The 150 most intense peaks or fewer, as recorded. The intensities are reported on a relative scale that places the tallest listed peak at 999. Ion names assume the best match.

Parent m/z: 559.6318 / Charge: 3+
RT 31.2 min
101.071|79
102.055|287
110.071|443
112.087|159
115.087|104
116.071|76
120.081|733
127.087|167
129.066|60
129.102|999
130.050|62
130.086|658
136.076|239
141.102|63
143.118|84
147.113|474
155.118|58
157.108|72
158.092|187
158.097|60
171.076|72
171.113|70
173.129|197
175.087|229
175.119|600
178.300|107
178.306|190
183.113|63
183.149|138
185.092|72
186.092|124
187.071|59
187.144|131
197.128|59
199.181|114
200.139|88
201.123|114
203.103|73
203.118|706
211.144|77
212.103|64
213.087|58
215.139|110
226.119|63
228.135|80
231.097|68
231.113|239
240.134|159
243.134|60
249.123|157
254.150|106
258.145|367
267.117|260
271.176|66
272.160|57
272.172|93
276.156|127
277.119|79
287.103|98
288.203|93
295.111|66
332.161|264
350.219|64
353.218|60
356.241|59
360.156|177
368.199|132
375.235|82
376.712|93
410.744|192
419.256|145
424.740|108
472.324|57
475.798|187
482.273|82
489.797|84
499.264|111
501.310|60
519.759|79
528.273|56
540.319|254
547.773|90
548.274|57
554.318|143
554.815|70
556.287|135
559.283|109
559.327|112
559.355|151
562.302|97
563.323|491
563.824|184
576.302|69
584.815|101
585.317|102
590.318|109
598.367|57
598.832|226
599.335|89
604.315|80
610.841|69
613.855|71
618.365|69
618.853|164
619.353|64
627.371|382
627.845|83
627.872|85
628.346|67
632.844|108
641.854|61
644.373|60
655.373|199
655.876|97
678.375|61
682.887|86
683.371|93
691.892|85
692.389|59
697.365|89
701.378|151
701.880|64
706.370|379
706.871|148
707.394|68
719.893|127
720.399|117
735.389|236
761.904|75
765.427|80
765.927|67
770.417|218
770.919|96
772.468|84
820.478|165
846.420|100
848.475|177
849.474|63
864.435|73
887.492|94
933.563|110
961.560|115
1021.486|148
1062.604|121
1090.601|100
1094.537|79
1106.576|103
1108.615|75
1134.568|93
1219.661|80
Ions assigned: 102.055 = Imm-E, 112.087 = Imm-R-NH3, 120.081 = Imm-F, 129.102 = y1-H2O, 130.086 = y1-NH3, 147.113 = y1, 231.113 = b2-CH4SO, 258.145 = y2-H2O, 267.117 = a2, 276.156 = y2, 295.111 = b2, 360.156 = b3-CH4SO, 482.273 = internal PLRD, 499.264 = internal DRNL, 618.365 = y10-H2O²⁺, 618.853 = y10-NH3²⁺, 619.353 = y10-NH3²⁺ iso1, 627.371 = y10²⁺, 627.872 = y10²⁺ iso1, 682.887 = y11-H2O²⁺, 691.892 = y11²⁺, 692.389 = y11²⁺ iso1, 765.427 = y12²⁺, 765.927 = y12²⁺ iso1, 772.468 = y6, 887.492 = y7
Rank 1: M[+15.9949]FEPLRDRNLLEK (very strong, 99%)
Modifications: oxidation on M1
Theoretical neutral mass: 1675.8716 Da
Precursor error: +1.2 ppm
Explained intensity: 28%
Cleavages seen: 7 of 12
Protein's organism: Scylla paramamosain
Measured neutral mass: 1675.874 Da

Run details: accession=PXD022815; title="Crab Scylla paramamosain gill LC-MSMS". Source organism: Scylla paramamosain. The proteins had been digested by trypsin. Run on Orbitrap Fusion Lumos, fragmented with HCD.